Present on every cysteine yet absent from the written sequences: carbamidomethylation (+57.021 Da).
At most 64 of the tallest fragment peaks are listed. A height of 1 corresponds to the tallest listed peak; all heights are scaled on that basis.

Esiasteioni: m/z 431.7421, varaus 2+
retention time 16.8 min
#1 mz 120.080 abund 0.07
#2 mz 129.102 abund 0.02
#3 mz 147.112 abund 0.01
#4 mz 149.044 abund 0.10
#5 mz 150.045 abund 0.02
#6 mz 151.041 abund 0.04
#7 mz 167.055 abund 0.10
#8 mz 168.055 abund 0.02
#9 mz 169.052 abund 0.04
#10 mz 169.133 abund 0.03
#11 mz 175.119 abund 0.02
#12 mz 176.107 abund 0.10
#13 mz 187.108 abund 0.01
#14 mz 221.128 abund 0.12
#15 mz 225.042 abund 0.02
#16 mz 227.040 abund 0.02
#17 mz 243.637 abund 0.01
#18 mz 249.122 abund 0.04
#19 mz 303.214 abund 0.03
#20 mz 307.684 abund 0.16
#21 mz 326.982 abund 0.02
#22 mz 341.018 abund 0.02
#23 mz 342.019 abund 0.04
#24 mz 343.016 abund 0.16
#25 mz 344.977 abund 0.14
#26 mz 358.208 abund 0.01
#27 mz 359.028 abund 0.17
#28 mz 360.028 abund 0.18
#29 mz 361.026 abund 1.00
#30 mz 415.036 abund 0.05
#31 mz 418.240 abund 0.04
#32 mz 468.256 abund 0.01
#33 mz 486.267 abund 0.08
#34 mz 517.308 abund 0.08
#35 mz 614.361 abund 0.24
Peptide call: FTPVDRK
Reliability: 0.99
Modified residues: none
Elemental formula: C39H63N11O11
Cleavages seen: 6 of 6
Measured neutral mass: 861.470 Da
Order taken from the database: none
Peak labels:
#1 mz 120.080 abund 0.07 <imm. F>
#2 mz 129.102 abund 0.02 <y1-H2O>
#3 mz 147.112 abund 0.01 <y1>
#4 mz 149.044 abund 0.10 <?>
#5 mz 150.045 abund 0.02 <?>
#6 mz 151.041 abund 0.04 <?>
#7 mz 167.055 abund 0.10 <?>
#8 mz 168.055 abund 0.02 <?>
#9 mz 169.052 abund 0.04 <?>
#10 mz 169.133 abund 0.03 <?>
#11 mz 175.119 abund 0.02 <?>
#12 mz 176.107 abund 0.10 <?>
#13 mz 187.108 abund 0.01 <?>
#14 mz 221.128 abund 0.12 <a2>
#15 mz 225.042 abund 0.02 <?>
#16 mz 227.040 abund 0.02 <?>
#17 mz 243.637 abund 0.01 <?>
#18 mz 249.122 abund 0.04 <b2>
#19 mz 303.214 abund 0.03 <y2>
#20 mz 307.684 abund 0.16 <y5 2+>
#21 mz 326.982 abund 0.02 <?>
#22 mz 341.018 abund 0.02 <?>
#23 mz 342.019 abund 0.04 <?>
#24 mz 343.016 abund 0.16 <?>
#25 mz 344.977 abund 0.14 <?>
#26 mz 358.208 abund 0.01 <y6 2+>
#27 mz 359.028 abund 0.17 <?>
#28 mz 360.028 abund 0.18 <?>
#29 mz 361.026 abund 1.00 <?>
#30 mz 415.036 abund 0.05 <?>
#31 mz 418.240 abund 0.04 <y3>
#32 mz 468.256 abund 0.01 <internal-PVDR>
#33 mz 486.267 abund 0.08 <?>
#34 mz 517.308 abund 0.08 <y4>
#35 mz 614.361 abund 0.24 <y5>

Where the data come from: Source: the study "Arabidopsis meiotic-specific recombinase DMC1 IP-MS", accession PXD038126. The analysed material came from Arabidopsis thaliana. Anti-FLAG immunoprecipitation; reduction with DTT, acrylamide alkylation, FASP trypsin digestion; nanoLC (EASY-nLC 1200, C18) coupled to Orbitrap Fusion Lumos, HCD data-dependent MS/MS; Proteome Discoverer/Mascot search with lysine ubiquitination. Conditions of this sample: treatment: anti-FLAG immunoprecipitation. The protease here was trypsin. The instrument in this experiment was Orbitrap Fusion Lumos; ions were fragmented by HCD.